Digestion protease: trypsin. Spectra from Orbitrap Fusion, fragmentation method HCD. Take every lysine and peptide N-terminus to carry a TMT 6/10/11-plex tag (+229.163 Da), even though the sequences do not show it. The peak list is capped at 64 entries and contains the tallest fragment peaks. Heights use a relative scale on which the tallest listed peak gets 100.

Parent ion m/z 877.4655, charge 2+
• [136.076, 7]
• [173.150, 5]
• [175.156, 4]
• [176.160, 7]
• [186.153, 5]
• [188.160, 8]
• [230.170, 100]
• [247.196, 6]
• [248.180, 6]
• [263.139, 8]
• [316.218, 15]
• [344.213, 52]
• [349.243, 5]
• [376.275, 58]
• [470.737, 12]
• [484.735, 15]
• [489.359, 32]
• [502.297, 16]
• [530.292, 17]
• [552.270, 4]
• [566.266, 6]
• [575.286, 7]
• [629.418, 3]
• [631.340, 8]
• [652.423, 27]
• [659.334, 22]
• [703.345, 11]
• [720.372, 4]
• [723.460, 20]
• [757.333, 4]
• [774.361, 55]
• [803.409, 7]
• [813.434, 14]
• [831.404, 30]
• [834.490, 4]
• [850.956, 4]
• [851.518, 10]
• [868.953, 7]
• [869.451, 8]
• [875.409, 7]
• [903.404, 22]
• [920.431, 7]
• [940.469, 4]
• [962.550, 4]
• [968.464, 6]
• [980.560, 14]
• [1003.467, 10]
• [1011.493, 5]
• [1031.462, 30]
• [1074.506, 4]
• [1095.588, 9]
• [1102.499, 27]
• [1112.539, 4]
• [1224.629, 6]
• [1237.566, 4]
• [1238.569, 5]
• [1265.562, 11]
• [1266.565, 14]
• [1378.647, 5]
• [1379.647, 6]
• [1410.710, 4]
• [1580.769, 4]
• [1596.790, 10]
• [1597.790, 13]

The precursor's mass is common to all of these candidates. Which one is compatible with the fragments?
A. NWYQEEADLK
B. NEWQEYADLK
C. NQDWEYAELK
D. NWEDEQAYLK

Answer: D

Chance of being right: 0.99
Annotation: 376.275 (y1) | 489.359 (y2) | 652.423 (y3) | 723.460 (y4) | 851.518 (y5) | 980.560 (y6) | 1095.588 (y7) | 1224.629 (y8) | 1410.710 (y9) | 344.213 (b1) | 530.292 (b2) | 659.334 (b3) | 774.361 (b4) | 903.404 (b5) | 1031.462 (b6) | 1102.499 (b7) | 1265.562 (b8) | 1378.647 (b9) | 834.490 (y5-17) | 962.550 (y6-18) | 757.333 (b4-17) | 316.218 (a1) | 502.297 (a2) | 631.340 (a3) | 875.409 (a5) | 1003.467 (a6) | 1074.506 (a7) | 1237.566 (a8) | 868.953 (precursor-17^2+) | 136.076 (immonium Y) | 230.170 (tag ion) | 869.451 (precursor-17^2+ isotope) | 1238.569 (a8 isotope) | 1266.565 (b8 isotope) | 1379.647 (b9 isotope)